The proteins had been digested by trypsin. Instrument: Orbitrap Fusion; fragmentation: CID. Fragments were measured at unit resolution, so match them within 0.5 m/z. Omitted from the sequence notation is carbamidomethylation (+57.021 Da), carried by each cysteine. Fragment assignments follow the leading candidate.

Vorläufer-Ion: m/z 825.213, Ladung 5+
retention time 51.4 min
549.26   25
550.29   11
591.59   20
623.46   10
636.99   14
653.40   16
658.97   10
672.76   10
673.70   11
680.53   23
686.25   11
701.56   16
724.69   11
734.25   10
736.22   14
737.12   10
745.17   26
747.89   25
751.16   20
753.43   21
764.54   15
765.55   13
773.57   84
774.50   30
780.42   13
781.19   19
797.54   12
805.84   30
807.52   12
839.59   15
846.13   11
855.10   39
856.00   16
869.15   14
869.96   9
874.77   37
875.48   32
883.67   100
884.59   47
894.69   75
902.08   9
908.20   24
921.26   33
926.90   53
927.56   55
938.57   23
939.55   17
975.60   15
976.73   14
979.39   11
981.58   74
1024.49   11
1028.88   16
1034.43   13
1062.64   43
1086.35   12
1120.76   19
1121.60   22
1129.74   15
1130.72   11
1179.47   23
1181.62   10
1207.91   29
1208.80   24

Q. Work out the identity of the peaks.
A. y5 = 549.26, y7 +NA = 734.25, y15++ = 773.57, y16++ +Y = 855.10, y17++ +G = 883.67, y25+++ = 874.77, y27+++ +GV = 926.90, b8 = 839.59, b9 +V = 938.57, b11 +NE = 1181.62, b11++ = 591.59, b13++ +YG = 701.56, b14++ +V = 751.16, b19++ = 1028.88, b21++ +DS = 1129.74, b23++ +VG = 1207.91, b23+++ = 805.84, y5 M+1 = 550.29, b9 M+1 = 939.55

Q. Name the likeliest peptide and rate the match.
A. ANAVRDVLVNEYGVEGNRVDSVGYGESRPVADNATESGR
Estimated probability: 0.99

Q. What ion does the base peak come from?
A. The peak at m/z 883.67 is the ion y17++, which here means the last 17 residues (GYGESRPVADNATESGR), charge 2+.

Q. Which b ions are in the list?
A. b8, b9, b11, b13, b14, b19, b21 and b23.